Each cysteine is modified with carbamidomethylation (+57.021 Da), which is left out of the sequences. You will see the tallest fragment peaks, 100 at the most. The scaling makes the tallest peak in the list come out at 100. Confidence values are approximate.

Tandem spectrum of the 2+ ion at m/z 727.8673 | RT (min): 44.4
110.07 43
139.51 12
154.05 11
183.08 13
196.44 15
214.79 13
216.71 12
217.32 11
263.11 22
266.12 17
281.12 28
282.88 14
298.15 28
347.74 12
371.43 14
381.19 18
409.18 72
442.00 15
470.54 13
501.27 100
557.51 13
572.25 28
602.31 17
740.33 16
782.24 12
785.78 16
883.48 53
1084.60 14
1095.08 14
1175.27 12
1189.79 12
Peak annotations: 501.27 -> y4 | 602.31 -> y5 +T | 883.48 -> y8 +PAL | 281.12 -> b2 +(ac)-TH | 409.18 -> b3 +Q | 572.25 -> b4 +Y | 740.33 -> b6 +PA | 263.11 -> b2-18 | 381.19 -> a3 | 266.12 -> internal HQ | 110.07 -> imm(H)
Hits: {"(ac)-THQYPALTPEQK": "very strong, 99%"}
Modifications: acetylation on the N-terminus
Formula: C65H99N17O21
Mass error: -0.1 ppm
Matched intensity: 60%
Cleavages seen: 6 of 11
From protein: Fructose-bisphosphate aldolase (ALDOC, A0A671WRF5)
Location: 63-74
Organism: Sparus aurata
Order not fixed by the main ion series: T1-H2, P5-A6, P9-K12

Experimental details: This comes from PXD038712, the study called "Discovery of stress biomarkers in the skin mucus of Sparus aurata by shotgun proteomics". Species sampled: Sparus aurata. Recorded for this sample: material: skin mucus; treatment: hypoxia. Proteins were subjected to digestion with trypsin. The mass spectrometer was Q Exactive.